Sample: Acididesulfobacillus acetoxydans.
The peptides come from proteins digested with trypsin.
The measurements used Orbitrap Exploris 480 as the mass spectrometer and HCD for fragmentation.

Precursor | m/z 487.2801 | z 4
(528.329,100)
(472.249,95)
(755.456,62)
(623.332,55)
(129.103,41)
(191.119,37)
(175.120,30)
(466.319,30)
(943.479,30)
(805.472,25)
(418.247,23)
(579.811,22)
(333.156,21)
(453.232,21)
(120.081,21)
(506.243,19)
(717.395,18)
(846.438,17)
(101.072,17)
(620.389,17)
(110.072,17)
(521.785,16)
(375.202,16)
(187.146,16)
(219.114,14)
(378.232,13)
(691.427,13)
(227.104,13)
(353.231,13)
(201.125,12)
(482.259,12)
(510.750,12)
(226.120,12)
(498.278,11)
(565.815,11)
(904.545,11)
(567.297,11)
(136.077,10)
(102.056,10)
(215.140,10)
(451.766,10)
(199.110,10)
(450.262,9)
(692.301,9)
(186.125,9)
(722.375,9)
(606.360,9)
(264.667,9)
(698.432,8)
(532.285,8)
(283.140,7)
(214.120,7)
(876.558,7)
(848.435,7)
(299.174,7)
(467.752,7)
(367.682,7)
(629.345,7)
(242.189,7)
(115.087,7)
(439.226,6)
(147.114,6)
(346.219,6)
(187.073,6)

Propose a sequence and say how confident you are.
RPVLPGANVVPEGDELKR (almost certain, 99%)

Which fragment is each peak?
102.056 immonium E, 175.120 y1, 226.120 int. PGA, 346.219 b7++, 353.231 b3, 466.319 b4, 472.249 y8++, 521.785 y9++, 606.360 b12-H2O++, 620.389 b6, 691.427 b7, 717.395 y6, 805.472 b8, 846.438 y7, 904.545 b9, 943.479 y8

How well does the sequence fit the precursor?
+8.6 ppm, based on a calculated m/z of 487.2759.